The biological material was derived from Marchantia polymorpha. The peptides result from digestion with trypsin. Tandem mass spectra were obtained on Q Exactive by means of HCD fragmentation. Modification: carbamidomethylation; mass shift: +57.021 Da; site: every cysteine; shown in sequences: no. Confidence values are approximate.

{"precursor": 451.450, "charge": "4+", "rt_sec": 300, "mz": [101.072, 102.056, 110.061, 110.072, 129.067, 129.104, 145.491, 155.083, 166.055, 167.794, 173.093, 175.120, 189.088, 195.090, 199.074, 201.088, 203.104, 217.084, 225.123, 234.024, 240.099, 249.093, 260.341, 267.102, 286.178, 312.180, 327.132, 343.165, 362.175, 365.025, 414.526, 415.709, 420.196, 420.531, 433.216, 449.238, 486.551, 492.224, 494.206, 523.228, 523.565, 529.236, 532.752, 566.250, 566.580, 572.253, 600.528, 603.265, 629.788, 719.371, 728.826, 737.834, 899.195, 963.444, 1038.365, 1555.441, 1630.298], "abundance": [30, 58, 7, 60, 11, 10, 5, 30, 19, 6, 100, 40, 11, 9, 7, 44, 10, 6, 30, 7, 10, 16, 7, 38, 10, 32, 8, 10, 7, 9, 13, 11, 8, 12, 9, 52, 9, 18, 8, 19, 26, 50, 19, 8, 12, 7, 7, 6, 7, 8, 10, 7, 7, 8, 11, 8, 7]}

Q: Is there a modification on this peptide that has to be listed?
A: None to report.

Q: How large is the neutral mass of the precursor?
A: From (m/z − 1.00728) × 4 we get 1801.771 Da.

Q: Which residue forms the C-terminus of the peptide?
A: Arginine (R).

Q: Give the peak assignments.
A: 175.120: y1 +R; 312.180: y2 +H; 449.238: y3 +H; 225.123: y3++; 719.371: y6 +NGV; 963.444: y8 +DE; 532.752: y9++ +T; 629.788: y11++ +GH; 420.196: y11+++; 737.834: y13++ +SE; 492.224: y13+++; 201.088: b2 +AE; 415.709: y7-H2O++; 728.826: y13-H2O++; 173.093: a2; 189.088: internal-SE-CO; 195.090: internal-GH; 199.074: internal-SE-H2O; 217.084: internal-SE; 101.072: imm. Q; 102.056: imm. E; 110.072: imm. H; 420.531: y11+++ M+1

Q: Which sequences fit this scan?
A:
1) AEQSEGHTDENGVHHR - confident, 99%

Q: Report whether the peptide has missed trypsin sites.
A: None.

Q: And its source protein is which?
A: CNNM transmembrane domain-containing protein (AXG93_1406s1080, A0A176W2T7), residues 384 to 399 (shared; other genes: 1).